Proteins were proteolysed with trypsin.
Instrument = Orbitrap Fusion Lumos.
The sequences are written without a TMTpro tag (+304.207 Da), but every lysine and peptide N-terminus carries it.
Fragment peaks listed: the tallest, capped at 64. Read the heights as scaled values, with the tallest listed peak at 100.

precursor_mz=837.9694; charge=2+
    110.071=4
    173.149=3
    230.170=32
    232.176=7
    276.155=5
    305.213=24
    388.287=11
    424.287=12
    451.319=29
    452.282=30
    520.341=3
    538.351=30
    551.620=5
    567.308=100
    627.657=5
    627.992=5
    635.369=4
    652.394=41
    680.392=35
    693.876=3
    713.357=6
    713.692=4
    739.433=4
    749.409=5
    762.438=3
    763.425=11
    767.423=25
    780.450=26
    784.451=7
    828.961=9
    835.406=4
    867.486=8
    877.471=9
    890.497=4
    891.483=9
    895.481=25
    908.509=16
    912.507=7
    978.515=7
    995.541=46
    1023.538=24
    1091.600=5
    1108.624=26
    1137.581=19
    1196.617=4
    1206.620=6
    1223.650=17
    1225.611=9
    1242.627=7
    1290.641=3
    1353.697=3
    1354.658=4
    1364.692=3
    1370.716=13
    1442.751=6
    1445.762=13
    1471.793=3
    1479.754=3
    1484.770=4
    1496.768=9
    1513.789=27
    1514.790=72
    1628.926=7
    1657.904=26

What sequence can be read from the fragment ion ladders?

In neutral form, the 2+ precursor at m/z 837.9694 has a mass of 1673.924 Da.

y series read C-terminus first; origin at water plus a proton (19.018):
y1 451.319: +432.301 = K(+304.21)
y2 538.351: +87.032 = S
y3 652.394: +114.043 = N
y4 780.450: +128.056 = Q
y5 908.509: +128.059 = Q
y6 995.541: +87.032 = S
y7 1108.624: +113.083 = L/I
y8 1223.650: +115.026 = D
Step from the final y ion to the whole peptide (MH+): 451.28 = F with the terminal +304.21

From the N-terminus, the b series, with one proton (1.007) as its origin:
b1 452.282: +451.275 = F with the terminal +304.21
b2 567.308: +115.026 = D
b3 680.392: +113.084 = L/I
b4 767.423: +87.031 = S
b5 895.481: +128.058 = Q
b6 1023.538: +128.057 = Q
b7 1137.581: +114.043 = N
From the final b ion to the full peptide (MH+, water subtracted): 519.34 = tentatively K(+304.21) + S, order unknown

The matched sequence, FDISQQNSK, has a theoretical mass of 1673.923 Da. Caveat: nothing in these steps tells L from I.

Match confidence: confident
Annotation:
451.319: y1
538.351: y2
652.394: y3
780.450: y4
908.509: y5
995.541: y6
1108.624: y7
1223.650: y8
452.282: b1
567.308: b2
680.392: b3
767.423: b4
895.481: b5
1023.538: b6
1137.581: b7
520.341: y2-H2O
635.369: y3-NH3
762.438: y4-H2O
763.425: y4-NH3
890.497: y5-H2O
891.483: y5-NH3
978.515: y6-NH3
1091.600: y7-NH3
749.409: b4-H2O
877.471: b5-H2O
424.287: a1
739.433: a4
867.486: a5
828.961: precursor-H2O^2
305.213: cleaved tag